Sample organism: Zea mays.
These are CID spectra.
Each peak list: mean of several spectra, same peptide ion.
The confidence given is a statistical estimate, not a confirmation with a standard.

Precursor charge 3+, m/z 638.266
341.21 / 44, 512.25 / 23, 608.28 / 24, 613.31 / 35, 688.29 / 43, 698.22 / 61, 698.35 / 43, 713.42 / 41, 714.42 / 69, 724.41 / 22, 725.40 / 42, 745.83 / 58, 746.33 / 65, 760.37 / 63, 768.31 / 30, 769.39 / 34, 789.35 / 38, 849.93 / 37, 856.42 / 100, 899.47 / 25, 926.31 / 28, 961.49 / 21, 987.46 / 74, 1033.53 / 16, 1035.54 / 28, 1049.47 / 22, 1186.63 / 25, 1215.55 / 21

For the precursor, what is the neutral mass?
Evaluating 3 × (m/z − 1.00728) gives 1911.776 Da.

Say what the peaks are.
608.28 → y10^2
688.29 → y11^2
698.22 → b5
698.35 → y5
768.31 → y12^2
769.39 → y6
856.42 → y7
926.31 → b7
987.46 → y8
1215.55 → y10

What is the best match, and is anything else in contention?
YDVC(cam)C(cam)PMMSAWDLHK
ID confidence: 99%

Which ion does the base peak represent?
The annotation at m/z 856.42 is y7, which stands for the last 7 residues (SAWDLHK), charge 1+.

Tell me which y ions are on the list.
y5, y6, y7, y8, y10, y11 and y12.

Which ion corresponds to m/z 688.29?
The ion at m/z 688.29 is y11^2, corresponding to the last 11 residues (CPMMSAWDLHK), charge 2+.